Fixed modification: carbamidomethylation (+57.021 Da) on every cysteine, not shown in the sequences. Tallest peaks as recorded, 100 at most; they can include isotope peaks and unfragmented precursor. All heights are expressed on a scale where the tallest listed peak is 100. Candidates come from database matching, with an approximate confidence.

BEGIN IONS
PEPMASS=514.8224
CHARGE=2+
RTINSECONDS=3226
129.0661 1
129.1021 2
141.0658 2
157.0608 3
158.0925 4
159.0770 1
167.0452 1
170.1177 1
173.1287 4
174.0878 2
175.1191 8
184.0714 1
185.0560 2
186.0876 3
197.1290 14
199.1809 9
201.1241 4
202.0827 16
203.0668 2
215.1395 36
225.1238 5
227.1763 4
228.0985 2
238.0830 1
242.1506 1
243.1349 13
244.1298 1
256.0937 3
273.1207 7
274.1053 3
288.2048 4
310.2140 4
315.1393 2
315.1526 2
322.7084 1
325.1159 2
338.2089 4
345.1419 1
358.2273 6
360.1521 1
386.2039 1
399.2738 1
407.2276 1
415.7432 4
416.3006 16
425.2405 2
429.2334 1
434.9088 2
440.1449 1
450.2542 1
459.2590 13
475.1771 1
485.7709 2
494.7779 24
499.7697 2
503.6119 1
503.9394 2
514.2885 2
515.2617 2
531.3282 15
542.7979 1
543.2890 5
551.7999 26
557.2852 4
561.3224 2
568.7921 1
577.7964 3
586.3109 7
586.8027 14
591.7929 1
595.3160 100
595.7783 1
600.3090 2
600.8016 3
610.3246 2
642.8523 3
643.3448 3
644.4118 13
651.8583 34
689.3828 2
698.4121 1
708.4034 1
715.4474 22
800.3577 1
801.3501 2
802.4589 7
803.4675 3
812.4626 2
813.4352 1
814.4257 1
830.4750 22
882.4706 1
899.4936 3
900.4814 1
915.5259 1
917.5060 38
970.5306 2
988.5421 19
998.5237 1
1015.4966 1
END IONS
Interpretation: LLLQLEATK
Match confidence: 90%
Runners-up: nothing close
Molecular formula: C47H85N11O14
Error: +2.4 ppm
Backbone bonds with an ion: 3 of 8
Species: Homo sapiens
Order not shown by the fragments: L5-K9
Assigned peaks: a(2) 199.18, y(7) 802.46, b(2) 227.18, y(7) M+1 803.47, y(6) 689.38, y(1)-H2O 129.10, y(5) 561.32

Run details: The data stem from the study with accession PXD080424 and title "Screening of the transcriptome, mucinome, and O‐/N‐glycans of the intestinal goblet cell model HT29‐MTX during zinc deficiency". The analysed material came from Homo sapiens. Proteins were digested with trypsin. The instrument in this experiment was Orbitrap Eclipse; ions were fragmented by HCD.